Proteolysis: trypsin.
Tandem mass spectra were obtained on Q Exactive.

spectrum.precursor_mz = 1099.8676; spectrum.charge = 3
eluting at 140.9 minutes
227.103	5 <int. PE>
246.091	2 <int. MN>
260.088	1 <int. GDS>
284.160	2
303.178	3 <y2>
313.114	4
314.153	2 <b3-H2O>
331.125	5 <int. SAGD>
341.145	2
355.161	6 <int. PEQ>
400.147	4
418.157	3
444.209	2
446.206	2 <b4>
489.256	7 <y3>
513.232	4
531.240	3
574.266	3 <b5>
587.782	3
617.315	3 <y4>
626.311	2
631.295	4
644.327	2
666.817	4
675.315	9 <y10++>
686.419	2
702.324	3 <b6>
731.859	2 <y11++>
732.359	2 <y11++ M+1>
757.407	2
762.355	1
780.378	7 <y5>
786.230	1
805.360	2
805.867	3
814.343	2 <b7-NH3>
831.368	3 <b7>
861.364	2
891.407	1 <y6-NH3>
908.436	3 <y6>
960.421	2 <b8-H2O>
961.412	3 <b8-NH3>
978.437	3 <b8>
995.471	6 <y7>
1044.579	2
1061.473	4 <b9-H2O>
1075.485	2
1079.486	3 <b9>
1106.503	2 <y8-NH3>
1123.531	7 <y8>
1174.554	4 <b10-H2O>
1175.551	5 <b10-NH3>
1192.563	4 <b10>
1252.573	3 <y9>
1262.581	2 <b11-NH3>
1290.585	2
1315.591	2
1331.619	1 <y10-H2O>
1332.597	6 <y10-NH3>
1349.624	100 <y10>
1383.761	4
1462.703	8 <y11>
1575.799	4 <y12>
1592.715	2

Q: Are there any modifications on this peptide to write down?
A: Nope.

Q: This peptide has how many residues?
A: 28 amino acid residues.

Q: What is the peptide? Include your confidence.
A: VTMNQQEFTLSAGDSLLIPEQSQYQWQR (confident, 99%)